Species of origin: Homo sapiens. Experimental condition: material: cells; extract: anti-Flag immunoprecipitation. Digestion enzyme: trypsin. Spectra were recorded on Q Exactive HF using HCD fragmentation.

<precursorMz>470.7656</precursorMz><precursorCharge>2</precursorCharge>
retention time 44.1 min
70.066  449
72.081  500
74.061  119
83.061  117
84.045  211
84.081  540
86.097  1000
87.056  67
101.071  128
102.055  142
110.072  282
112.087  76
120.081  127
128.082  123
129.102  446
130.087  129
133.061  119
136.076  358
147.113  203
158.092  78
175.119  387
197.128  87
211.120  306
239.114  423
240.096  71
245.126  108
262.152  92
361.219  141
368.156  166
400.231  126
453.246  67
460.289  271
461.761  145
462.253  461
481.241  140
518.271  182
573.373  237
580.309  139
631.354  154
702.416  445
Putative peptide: QQE[Dehydrated]IVVSR
Confidence: 0.35
Other candidates: something unlisted (0.65)
Observed mass: 939.517 Da
Marked peaks:
- 86.097: immonium L/I
- 72.081: immonium V
- 462.253: p-NH3^2
- 239.114: b2-H2O
- 175.119: y1
- 460.289: y4
- 573.373: y5
- 84.045: immonium Q-NH3
- 368.156: b3
- 461.761: p-H2O^2
- 361.219: y3
- 481.241: b4
- 580.309: b5
- 101.071: a1
- 245.126: y2-NH3
- 262.152: y2
- 158.092: y1-NH3
- 112.087: immonium R-NH3
- 240.096: b2-NH3
- 453.246: a4